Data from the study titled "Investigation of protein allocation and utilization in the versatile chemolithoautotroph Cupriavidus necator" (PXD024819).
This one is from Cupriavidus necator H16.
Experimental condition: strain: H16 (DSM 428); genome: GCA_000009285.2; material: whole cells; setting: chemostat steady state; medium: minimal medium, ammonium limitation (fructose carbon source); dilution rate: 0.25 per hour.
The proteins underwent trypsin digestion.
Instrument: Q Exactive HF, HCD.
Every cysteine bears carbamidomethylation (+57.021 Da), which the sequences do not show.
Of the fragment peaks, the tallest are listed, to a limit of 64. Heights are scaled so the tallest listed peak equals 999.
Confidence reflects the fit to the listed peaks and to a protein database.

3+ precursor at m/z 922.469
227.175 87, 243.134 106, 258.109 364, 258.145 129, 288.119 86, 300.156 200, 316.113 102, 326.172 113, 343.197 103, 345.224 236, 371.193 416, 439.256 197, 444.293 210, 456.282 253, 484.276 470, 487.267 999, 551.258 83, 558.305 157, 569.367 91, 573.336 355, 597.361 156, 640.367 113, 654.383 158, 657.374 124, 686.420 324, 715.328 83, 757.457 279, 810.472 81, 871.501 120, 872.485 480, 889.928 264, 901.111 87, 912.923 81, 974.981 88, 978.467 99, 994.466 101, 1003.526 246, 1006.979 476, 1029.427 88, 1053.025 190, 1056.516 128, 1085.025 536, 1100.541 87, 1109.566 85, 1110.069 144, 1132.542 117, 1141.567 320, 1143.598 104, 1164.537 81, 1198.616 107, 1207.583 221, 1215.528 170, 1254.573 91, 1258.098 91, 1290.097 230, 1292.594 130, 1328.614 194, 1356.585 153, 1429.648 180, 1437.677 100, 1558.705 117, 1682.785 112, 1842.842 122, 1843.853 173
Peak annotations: 487.267: y_4; 558.305: y_5 +A; 657.374: y_6 +V; 1164.537: y_11; 1292.594: y_12 +Q; 1429.648: y_13 +H; 715.328: y_13^2; 1842.842: y_17; 978.467: y_18^2 +I; 1006.979: y_19^2 +G; 1056.516: y_20^2 +V; 1085.025: y_21^2 +G; 1141.567: y_22^2 +L; 258.109: b_3 +AGE; 371.193: b_4 +L; 484.276: b_5 +L; 597.361: b_6 +L; 654.383: b_7 +G; 810.472: b_9 +VG; 1100.541: y_11-64; 912.923: y_17-18^2; 974.981: y_19-64^2; 1053.025: y_21-64^2; 1109.566: y_22-64^2; 343.197: a_4; 456.282: a_5; 569.367: a_6; 227.175: internal LL; 243.134: internal EL; 300.156: internal GEL; 551.258: internal PTSQH; 1110.069: y_22-64^2 iso1; 1843.853: y_17 iso1
Interpretation: AGELLLGVGIPTSQHQGTM[+15.9949]SDVAPGWK
How sure: 99%
Modified residues: oxidation on M19
Calculated monoisotopic mass: 2764.3854 Da
Matched intensity: 56%
Cleavages seen: 14 of 26
From protein: Probable ATP-binding protein YbiT (H16_A1921, Q0KAE9)
Organism: Cupriavidus necator
Observed mass: 2764.385 Da
Residues the ladder does not order: A1-E3, P11-Q14, G17-D21, P24-K27